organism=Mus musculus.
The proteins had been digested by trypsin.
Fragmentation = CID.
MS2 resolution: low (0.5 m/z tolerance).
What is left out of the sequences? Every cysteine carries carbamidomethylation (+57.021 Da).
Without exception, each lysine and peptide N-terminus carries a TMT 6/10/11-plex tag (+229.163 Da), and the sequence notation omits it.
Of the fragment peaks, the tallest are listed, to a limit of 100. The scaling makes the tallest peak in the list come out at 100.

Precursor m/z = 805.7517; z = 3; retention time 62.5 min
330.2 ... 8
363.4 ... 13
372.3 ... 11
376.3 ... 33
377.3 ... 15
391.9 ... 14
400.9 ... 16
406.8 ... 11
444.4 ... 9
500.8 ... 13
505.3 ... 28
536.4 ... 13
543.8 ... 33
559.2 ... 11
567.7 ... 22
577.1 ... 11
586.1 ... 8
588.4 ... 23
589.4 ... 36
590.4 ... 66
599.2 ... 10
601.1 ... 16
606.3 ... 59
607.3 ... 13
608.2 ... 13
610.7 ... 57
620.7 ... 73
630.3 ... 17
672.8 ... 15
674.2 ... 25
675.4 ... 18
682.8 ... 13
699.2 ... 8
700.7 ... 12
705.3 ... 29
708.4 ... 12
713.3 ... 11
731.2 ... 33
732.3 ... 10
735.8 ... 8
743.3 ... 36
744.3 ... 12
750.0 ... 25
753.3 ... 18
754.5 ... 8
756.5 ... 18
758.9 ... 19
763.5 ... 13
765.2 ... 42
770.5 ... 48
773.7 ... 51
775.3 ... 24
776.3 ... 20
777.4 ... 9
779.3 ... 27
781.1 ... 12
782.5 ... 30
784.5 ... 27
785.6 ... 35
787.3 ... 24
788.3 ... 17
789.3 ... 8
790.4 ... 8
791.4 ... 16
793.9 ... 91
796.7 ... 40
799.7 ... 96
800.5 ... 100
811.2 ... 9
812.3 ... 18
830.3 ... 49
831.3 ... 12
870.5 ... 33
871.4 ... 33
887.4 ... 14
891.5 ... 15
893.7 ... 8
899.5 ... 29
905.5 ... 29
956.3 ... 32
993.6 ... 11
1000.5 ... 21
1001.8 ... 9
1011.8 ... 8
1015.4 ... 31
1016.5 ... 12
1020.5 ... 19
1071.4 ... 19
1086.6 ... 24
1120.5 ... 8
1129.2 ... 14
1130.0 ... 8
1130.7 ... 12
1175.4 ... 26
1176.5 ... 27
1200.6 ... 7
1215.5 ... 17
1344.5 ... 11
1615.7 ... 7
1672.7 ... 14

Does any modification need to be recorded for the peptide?
Negative.

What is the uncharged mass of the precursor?
2414.233 Da, found by subtracting 1.00728 from the m/z and multiplying the difference by 3.

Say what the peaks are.
376.3	y(1)
505.3	y(2)
606.3	y(3)
743.3	y(4)
372.3	y(4) 2+
800.5	y(5)
899.5	y(6)
1000.5	y(7)
500.8	y(7) 2+
1071.4	y(8)
536.4	y(8) 2+
1200.6	y(9)
601.1	y(9) 2+
700.7	y(11) 2+
765.2	y(12) 2+
893.7	y(15) 2+
993.6	y(17) 2+
559.2	b(3)
630.3	b(4)
731.2	b(5)
830.3	b(6)
887.4	b(7)
1015.4	b(8)
1086.6	b(9)
543.8	b(9) 2+
1215.5	b(10)
608.2	b(10) 2+
1344.5	b(11)
672.8	b(11) 2+
708.4	b(12) 2+
758.9	b(13) 2+
1615.7	b(14)
1672.7	b(15)
905.5	b(16) 2+
956.3	b(17) 2+
1020.5	b(18) 2+
713.3	b(5)-H2O
812.3	b(6)-H2O
699.2	b(12)-H2O 2+
750.0	b(13)-H2O 2+
400.9	y(5) 2+ or y(9) 3+
607.3	y(3) 13C
732.3	b(5) 13C
744.3	y(4) 13C
831.3	b(6) 13C
1016.5	b(8) 13C

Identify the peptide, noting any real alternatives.
AEEATVGQAEEATVGHTEK (prob. 0.99)